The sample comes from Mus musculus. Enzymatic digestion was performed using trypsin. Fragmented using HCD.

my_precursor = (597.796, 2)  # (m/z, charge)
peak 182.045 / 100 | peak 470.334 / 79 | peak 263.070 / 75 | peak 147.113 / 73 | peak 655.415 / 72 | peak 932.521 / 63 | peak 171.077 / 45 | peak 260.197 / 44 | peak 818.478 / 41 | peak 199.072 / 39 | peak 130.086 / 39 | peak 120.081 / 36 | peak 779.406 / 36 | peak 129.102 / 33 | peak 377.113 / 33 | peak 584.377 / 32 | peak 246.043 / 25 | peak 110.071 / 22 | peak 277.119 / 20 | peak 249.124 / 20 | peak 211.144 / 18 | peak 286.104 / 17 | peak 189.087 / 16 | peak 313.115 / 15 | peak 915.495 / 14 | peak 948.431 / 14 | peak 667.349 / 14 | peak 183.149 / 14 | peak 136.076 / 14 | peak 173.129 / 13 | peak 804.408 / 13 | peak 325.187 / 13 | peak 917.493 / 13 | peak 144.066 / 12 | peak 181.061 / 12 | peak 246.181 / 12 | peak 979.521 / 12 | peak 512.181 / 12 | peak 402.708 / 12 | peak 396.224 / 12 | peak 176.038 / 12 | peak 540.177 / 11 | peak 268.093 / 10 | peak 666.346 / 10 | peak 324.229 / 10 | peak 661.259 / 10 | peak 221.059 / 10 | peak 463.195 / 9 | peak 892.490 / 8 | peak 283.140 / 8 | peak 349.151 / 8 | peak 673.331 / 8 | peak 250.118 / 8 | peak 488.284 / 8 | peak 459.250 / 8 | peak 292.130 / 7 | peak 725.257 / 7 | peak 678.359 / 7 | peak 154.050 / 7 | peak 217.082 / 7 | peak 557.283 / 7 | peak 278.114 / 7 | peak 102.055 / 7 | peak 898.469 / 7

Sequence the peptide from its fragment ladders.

Precursor: m/z 597.796; charge: 2+; neutral mass: 1193.577 Da.

y series from the C-terminal end, starting value H2O + H+ (19.018):
y1 147.113: +128.095 = K
y2 260.197: +113.084 = L/I
y4 470.334: +210.137 = maybe L/I + P; order not shown
y5 584.377: +114.043 = N
y6 655.415: +71.038 = A
y7 818.478: +163.063 = Y
y8 932.521: +114.043 = N
From the last y ion to the whole peptide (MH+): 262.06 = maybe D + M(+15.99), or M + M; order not shown

Here is the b series, read from the N-terminus and starting from a proton (1.007):
b2 263.070: +262.063 = maybe D + M(+15.99), or M + M; order not shown
b3 377.113: +114.043 = N
b4 540.177: +163.064 = Y
b6 725.257: +185.080 = maybe A + N, or G + Q; order not shown

From these steps alone: <gap 262.063>NYAN<gap 210.137>LK. L is written for L/I.

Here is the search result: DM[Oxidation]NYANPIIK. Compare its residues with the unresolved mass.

The gap of 262.063 is DM[Oxidation], calculated 262.062.
The gap of 210.137 is PI, calculated 210.137.
The whole peptide comes to 1193.575 Da, against 1193.577 measured.

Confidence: 0.99
What each peak is: [(129.102, "y1-H2O"), (130.086, "y1-NH3"), (136.076, "immonium Y"), (147.113, "y1"), (183.149, "int PI-CO"), (199.072, "b2-CH4SO"), (211.144, "int PI"), (250.118, "int NY-CO"), (260.197, "y2"), (263.070, "b2"), (278.114, "int NY"), (283.140, "int ANP"), (313.115, "b3-CH4SO"), (324.229, "int PII"), (325.187, "int NPI"), (349.151, "int NYA"), (377.113, "b3"), (396.224, "int ANPI"), (463.195, "int NYAN"), (470.334, "y4"), (512.181, "a4"), (540.177, "b4"), (584.377, "y5"), (655.415, "y6"), (661.259, "b6-CH4SO"), (725.257, "b6"), (818.478, "y7"), (915.495, "y8-NH3"), (932.521, "y8")]